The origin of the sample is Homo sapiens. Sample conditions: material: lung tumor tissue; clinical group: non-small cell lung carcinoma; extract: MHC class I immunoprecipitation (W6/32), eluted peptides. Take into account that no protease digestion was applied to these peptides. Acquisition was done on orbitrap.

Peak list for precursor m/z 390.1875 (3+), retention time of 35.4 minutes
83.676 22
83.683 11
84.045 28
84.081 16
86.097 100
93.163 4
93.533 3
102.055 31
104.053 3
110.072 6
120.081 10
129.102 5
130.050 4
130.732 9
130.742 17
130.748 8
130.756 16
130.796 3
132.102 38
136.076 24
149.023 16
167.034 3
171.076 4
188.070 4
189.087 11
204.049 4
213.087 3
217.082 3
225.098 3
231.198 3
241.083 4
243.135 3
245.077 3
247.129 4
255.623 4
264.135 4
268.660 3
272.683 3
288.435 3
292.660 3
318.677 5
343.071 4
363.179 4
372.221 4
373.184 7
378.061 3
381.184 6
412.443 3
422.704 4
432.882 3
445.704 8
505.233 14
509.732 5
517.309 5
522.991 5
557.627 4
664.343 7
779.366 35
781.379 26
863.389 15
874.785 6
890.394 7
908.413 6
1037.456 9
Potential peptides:
1) SERKYDEEL [99%]
Modifications: none | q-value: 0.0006 | From protein: SPATS2-like protein (SPATS2L, Q9NUQ6) | Protein positions: 323-331 | Taxon: Homo sapiens | Order not shown by the fragments: S1-E2, K4-Y5
Peak identities: 84.045 = immonium E-H2O, 84.081 = immonium K-NH3, 86.097 = immonium L/I, 102.055 = immonium E, 132.102 = y1, 136.076 = immonium Y, 189.087 = a2, 217.082 = b2, 243.135 = y2-H2O, 245.077 = DE internal, 373.184 = b3, 381.184 = b6-H2O 2+, 445.704 = b7-H2O 2+, 664.343 = b5, 779.366 = b6, 890.394 = b7-H2O, 908.413 = b7, 1037.456 = b8